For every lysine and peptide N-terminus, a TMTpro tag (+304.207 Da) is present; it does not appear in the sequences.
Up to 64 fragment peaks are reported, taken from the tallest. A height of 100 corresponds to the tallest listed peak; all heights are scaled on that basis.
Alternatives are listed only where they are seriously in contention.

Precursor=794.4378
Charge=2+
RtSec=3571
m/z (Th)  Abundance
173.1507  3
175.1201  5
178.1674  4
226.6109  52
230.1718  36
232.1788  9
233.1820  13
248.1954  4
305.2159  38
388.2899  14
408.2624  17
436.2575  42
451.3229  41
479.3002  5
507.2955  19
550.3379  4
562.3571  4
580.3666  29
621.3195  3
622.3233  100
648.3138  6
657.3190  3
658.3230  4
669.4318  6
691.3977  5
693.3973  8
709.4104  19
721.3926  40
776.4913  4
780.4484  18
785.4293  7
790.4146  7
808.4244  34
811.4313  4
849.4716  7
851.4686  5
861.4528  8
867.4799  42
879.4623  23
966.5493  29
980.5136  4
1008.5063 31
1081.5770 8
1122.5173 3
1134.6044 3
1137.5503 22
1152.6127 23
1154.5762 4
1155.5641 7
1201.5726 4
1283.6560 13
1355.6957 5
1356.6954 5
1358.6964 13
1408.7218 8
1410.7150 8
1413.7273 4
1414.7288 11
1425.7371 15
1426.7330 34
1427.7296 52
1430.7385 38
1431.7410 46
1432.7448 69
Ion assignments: y1+ +K = 451.3229, y2+ +E = 580.3666, y3+ +E = 709.4104, y4+ +A = 780.4484, y5+ +S = 867.4799, y6+ +V = 966.5493, y7+ +D = 1081.5770, y8+ +A = 1152.6127, b1+ +M = 436.2575, b2+ +A = 507.2955, b3+ +D = 622.3233, b4+ +V = 721.3926, b5+ +S = 808.4244, b6+ +A = 879.4623, b7+ +E = 1008.5063, b8+ +E = 1137.5503, y2-H2O+ = 562.3571, y3-H2O+ = 691.3977, y5-H2O+ = 849.4716, y8-H2O+ = 1134.6044, b5-H2O+ = 790.4146, b6-H2O+ = 861.4528, a1+ = 408.2624, a2+ = 479.3002, a4+ = 693.3973, a6+ = 851.4686, a7+ = 980.5136, precursor-H2O++ = 785.4293, tag ion = 305.2159
Best candidate: MADVSAEEK
Posterior probability: 99%
PTMs: only the fixed ones | Precursor error: +8.8 ppm | Intensity explained: 55% | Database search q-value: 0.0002

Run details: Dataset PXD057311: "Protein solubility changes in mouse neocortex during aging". Organism of origin: Mus musculus. Recorded for this sample: run type: fraction series; material: neocortex; fraction: basic pH fraction 54. Proteolytic enzyme: trypsin. Acquisition: HCD on Orbitrap Exploris 480.